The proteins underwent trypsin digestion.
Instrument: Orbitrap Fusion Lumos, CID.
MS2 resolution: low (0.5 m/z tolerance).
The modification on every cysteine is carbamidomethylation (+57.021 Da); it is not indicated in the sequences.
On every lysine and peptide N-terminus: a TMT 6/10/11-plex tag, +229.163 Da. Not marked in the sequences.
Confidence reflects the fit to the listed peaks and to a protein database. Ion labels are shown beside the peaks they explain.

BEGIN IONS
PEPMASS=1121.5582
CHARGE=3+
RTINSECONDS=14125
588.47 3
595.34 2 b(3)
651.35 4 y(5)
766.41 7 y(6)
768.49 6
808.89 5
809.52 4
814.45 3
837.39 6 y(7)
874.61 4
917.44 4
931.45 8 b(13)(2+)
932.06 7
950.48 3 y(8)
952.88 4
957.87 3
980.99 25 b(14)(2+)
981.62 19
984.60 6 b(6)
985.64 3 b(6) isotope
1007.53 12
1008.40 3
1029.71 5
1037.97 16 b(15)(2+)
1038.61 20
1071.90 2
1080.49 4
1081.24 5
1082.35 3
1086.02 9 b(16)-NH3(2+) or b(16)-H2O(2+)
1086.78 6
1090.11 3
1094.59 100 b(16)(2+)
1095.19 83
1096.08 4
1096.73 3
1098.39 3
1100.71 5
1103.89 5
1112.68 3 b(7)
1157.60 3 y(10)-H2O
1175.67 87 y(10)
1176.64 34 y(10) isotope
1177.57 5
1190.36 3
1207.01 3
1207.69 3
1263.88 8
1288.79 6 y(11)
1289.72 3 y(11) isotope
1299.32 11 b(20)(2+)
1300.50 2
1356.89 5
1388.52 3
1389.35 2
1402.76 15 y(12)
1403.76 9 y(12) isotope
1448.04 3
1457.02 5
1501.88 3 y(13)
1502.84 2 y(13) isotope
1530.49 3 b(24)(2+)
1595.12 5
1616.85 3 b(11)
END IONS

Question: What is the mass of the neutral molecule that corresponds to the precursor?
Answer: 3361.653 Da, i.e. (m/z − 1.00728) × 3.

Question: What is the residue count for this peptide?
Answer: Residue count: 26.

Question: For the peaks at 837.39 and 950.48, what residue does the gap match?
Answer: Gap: 113.09 | Match: leucine or isoleucine (L/I) | Residue mass: 113.08

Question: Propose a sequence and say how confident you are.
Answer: HLDYLIQCTNEMNVNIPQLADSLFER
Match probability: 99%

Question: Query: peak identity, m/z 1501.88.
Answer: Ion y(13) is the peak at m/z 1501.88: the last 13 residues (VNIPQLADSLFER), charge 1+.